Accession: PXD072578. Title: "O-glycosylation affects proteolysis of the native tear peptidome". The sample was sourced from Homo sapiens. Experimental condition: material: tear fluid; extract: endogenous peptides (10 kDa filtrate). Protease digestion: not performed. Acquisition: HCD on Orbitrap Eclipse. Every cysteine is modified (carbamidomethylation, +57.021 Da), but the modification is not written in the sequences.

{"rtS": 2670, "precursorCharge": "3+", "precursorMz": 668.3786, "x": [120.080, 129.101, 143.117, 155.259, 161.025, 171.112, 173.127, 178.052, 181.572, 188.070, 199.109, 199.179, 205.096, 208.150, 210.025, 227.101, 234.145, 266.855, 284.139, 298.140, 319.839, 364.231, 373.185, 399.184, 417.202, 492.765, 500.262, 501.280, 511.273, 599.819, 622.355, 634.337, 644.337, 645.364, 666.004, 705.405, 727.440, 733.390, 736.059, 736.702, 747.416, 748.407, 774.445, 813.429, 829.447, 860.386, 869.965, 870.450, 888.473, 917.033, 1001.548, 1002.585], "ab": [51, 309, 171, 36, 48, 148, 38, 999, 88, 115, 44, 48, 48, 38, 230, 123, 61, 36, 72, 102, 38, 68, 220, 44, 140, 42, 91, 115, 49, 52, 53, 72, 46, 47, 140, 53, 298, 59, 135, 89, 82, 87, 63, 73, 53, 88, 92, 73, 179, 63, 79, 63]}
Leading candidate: AVVKKGGSFQLNELQGLKS (90%)
Mods: none; Chemical formula: C89H151N25O27; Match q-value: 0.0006; Neutral mass: 2002.114 Da
Annotated peaks:
- immonium F, 120.08
- a2, 143.12
- b2, 171.11
- y2, 234.15
- b8^2+, 364.23
- y9-NH3^2+, 492.77
- y9^2+, 501.28
- b8, 727.44
- y7, 774.45
- y8, 888.47
- y17^2+, 917.03
- y9, 1001.55
- b10, 1002.59